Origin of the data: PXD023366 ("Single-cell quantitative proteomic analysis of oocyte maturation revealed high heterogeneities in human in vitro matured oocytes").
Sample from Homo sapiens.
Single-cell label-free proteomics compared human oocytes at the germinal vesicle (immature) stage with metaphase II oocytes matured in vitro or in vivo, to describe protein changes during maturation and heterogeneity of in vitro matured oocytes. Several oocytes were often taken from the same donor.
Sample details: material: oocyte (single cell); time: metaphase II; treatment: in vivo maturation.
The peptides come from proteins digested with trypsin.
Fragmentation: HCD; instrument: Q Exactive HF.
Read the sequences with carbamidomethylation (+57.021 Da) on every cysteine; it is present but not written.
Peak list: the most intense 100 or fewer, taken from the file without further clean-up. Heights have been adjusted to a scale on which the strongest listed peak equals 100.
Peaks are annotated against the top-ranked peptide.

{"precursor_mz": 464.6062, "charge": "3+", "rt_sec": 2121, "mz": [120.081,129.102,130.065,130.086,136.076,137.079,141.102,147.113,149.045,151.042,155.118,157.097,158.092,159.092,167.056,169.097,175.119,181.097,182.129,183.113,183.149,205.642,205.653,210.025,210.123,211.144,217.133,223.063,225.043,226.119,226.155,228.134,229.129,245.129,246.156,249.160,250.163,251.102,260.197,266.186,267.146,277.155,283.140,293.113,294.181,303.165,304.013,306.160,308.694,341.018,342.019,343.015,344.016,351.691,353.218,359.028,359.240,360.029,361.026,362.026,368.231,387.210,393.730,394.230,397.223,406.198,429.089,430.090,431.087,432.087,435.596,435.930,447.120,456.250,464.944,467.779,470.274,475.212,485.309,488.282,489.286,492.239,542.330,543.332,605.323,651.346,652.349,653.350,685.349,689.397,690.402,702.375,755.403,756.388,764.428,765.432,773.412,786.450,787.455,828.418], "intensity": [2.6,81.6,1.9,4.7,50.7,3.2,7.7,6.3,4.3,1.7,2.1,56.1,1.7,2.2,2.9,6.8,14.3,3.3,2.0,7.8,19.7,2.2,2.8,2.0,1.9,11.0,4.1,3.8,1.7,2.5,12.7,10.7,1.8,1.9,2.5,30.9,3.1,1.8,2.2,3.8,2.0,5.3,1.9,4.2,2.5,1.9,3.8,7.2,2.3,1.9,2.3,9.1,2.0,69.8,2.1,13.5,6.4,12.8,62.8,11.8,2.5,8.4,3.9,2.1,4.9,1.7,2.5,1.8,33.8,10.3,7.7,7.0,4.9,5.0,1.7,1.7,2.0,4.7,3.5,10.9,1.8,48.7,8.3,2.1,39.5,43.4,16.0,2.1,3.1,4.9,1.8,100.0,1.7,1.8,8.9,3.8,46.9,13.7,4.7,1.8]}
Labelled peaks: no assignments
ID: unidentified
Observed mass: 1390.797 Da